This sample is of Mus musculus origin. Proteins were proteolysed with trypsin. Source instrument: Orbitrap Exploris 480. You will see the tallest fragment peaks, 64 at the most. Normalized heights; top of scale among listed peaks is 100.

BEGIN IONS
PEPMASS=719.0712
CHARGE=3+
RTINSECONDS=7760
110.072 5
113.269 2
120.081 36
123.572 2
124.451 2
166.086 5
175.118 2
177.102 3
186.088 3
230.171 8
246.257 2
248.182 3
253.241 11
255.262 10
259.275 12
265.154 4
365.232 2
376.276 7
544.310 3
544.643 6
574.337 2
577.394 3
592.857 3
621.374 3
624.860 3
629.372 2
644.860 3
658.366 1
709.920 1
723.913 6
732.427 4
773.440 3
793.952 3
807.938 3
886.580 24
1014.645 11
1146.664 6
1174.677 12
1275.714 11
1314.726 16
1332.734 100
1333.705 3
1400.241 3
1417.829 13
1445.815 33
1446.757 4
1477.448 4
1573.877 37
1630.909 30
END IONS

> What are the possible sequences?
[TMT6plex]-K[TMT6plex]LADQC[Carbamidomethyl]TGLQGFLVF
Confidence in the match: 99%

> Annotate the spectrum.
120.081: immonium F; 166.086: y1; 186.088: QG internal; 230.171: tag ion; 265.154: y2; 658.366: b8-NH3 2+; 886.580: b4; 1014.645: b5; 1146.664: a6; 1174.677: b6; 1275.714: b7; 1314.726: b8-H2O; 1332.734: b8; 1417.829: a9; 1445.815: b9; 1573.877: b10; 1630.909: b11

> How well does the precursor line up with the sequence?
Theoretical m/z 719.0710; mass error +0.2 ppm.